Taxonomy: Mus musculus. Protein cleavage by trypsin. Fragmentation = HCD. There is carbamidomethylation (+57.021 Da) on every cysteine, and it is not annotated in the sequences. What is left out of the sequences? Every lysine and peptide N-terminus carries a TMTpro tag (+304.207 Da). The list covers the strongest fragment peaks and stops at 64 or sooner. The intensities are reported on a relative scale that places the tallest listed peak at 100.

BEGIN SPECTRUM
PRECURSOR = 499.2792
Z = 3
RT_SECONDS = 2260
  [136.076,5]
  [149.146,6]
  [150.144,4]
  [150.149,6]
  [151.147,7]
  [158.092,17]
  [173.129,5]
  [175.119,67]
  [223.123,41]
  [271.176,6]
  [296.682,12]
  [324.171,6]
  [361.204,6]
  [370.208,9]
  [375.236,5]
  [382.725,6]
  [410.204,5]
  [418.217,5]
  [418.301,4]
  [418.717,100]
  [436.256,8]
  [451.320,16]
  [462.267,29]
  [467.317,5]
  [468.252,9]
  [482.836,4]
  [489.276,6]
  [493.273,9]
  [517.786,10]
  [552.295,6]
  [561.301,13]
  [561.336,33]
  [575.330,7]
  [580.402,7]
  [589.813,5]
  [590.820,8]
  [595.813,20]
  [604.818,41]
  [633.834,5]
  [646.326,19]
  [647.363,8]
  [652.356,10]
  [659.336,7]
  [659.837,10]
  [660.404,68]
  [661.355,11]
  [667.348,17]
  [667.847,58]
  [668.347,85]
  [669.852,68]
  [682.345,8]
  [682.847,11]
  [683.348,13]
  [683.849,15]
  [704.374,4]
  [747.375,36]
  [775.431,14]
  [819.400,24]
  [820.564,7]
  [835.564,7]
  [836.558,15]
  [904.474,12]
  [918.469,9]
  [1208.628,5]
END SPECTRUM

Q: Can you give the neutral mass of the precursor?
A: 1494.816 Da = 3 × (m/z − 1.00728).

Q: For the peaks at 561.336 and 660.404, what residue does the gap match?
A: The spacing of 99.068 matches valine (V), whose residue mass is 99.068.

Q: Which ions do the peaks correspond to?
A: y1-NH3 at 158.092; y1 at 175.119; y4-NH3^2+ at 223.123; y2-NH3 at 271.176; b2^2+ at 296.682; b3^2+ at 361.204; y3 at 375.236; b4-NH3^2+ at 410.204; b4^2+ at 418.717; b1 at 436.256; y4 at 462.267; b5^2+ at 468.252; prec-H2O^3+ at 493.273; b6^2+ at 517.786; b7-H2O^2+ at 552.295; b7^2+ at 561.301; y5 at 561.336; b2-NH3 at 575.330; b8-H2O^2+ at 595.813; b8^2+ at 604.818; b9-H2O^2+ at 652.356; y6 at 660.404; b9^2+ at 661.355; b3-NH3 at 704.374; y7 at 775.431; b4-NH3 at 819.400; y8 at 904.474; b5-NH3 at 918.469; b8 at 1208.628

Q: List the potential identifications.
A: MREDVVSSIR
Reliability: 99%
Alternatives: none

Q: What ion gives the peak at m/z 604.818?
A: Ion b8^2+ is the peak at m/z 604.818: the first 8 residues (MREDVVSS), charge 2+.